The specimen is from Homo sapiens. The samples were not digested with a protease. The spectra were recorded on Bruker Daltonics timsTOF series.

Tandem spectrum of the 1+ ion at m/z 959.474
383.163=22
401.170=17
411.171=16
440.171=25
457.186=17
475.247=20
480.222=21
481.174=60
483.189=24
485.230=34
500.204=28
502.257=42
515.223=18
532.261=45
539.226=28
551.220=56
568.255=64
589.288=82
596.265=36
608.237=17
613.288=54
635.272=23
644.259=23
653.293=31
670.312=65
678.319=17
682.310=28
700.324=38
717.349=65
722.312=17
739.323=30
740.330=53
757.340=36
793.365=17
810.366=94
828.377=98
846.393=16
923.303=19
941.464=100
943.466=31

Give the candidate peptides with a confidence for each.
* IEQGGQGSAL | 99%

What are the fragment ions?
y5 (475.247); b5 (485.230); y7 (589.288); b6-NH3 (596.265); b6 (613.288); b7 (670.312); y8-NH3 (700.324); y8 (717.349); b8-H2O (739.323); b8 (757.340); b9-H2O (810.366); b9 (828.377); y9 (846.393); precursor-H2O (941.464)

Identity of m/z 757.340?
m/z 757.340 is identified as b8, representing the first 8 residues (IEQGGQGS), charge 1+.